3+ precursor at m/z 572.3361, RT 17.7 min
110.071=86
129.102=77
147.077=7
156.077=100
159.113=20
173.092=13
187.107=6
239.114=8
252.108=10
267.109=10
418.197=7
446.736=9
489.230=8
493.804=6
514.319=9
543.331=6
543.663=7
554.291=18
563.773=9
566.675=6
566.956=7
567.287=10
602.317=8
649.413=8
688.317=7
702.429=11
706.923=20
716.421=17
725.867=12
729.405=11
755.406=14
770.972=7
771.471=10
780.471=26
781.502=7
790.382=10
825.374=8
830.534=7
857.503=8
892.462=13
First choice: SSKDAIKKKFQGIKH
Confidence: very high, 99%
Modified residues: none
Theoretical neutral mass: 1713.9890 Da
Precursor mass error: -1.5 ppm
Neutral mass: 1713.986 Da
Order not fixed by the main ion series: F10-I13
Fragment assignments: {"156.08": "y1", "110.07": "imm. H", "780.47": "b14²⁺", "706.92": "y12²⁺", "716.42": "b13²⁺", "729.41": "y6", "771.47": "b14-H2O²⁺", "514.32": "y13³⁺", "857.50": "y7", "649.41": "y11²⁺", "602.32": "b6", "489.23": "b5", "543.66": "y14³⁺+i", "418.20": "b4", "770.97": "y13²⁺", "147.08": "a2", "493.80": "b9²⁺", "543.33": "y14³⁺"}

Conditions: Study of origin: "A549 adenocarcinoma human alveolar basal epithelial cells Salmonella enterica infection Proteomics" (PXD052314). The study's record names Escherichia coli and Homo sapiens. Recorded for this sample: strain: A549; material: cells. Measurement was carried out with no protease digestion. MS/MS on Orbitrap Exploris 480, fragmentation by HCD.